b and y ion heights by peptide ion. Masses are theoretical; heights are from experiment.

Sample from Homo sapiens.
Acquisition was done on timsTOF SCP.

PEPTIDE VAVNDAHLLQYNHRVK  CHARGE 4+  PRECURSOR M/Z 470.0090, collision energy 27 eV
402.282 99 y3+
467.261 6 b9++
529.299 51 y8++
539.341 55 y4+
653.384 64 y5+
654.370 60 y10++
689.889 6 y11++
707.347 57 b7+
747.402 74 y12++
804.424 85 y13++
816.424 38 b14++
816.448 62 y6+
853.958 100 y14++
944.506 57 y7+
1057.590 39 y8+

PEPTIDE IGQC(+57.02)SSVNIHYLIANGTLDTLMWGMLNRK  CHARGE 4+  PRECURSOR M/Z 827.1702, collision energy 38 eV
299.171 48 b3+
625.331 100 y10++
633.266 48 b6+
818.421 37 y14++
864.430 77 b16++
904.482 57 y7+
1035.523 87 y8+
1148.607 44 y9+

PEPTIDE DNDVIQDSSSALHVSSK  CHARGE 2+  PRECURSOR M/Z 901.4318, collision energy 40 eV
345.104 88 b3+
420.245 74 y4+
444.173 48 b4+
557.257 46 b5+
670.388 91 y6+
685.315 73 b6+
800.342 21 b7+
915.489 16 y9+
1117.548 22 y11+
1245.607 100 y12+

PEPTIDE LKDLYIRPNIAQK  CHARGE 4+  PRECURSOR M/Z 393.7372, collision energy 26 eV
346.208 61 y3+
357.213 80 b3+
413.748 100 y7++
459.293 56 y4+
470.290 89 y8++
500.303 47 b8++
557.324 18 b9++
665.878 85 y11++
826.489 56 y7+
999.599 8 b8+

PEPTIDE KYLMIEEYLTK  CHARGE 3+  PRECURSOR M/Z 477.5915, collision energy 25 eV
248.160 100 y2+
361.245 52 y3+
405.250 55 b3+
524.308 35 y4+
536.290 75 b4+
649.374 30 b5+
653.350 29 y5+
782.393 26 y6+

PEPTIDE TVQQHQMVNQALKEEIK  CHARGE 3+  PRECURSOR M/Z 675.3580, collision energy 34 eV
260.197 44 y2+
415.753 72 y7++
427.203 74 b7++
476.737 100 b8++
518.282 60 y4+
536.803 73 y9++
586.338 5 y10++
594.299 22 b5+
597.788 71 b10++
633.306 47 b11++
646.377 48 y5+
722.358 31 b6+
753.896 66 b13++
759.461 45 y6+
784.417 64 y13++
818.417 34 b14++
830.498 27 y7+
853.398 35 b7+
882.939 94 b15++
912.475 49 y15++
952.467 31 b8+
962.009 49 y16++
1072.600 14 y9+
1378.690 29 b12+

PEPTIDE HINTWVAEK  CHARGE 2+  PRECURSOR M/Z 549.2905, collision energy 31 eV
251.150 78 b2+
276.155 96 y2+
347.193 80 y3+
446.261 59 y4+
466.241 73 b4+
632.340 90 y5+
652.320 88 b5+
733.388 91 y6+
751.389 49 b6+
822.426 68 b7+
847.431 100 y7+
951.468 76 b8+
960.515 64 y8+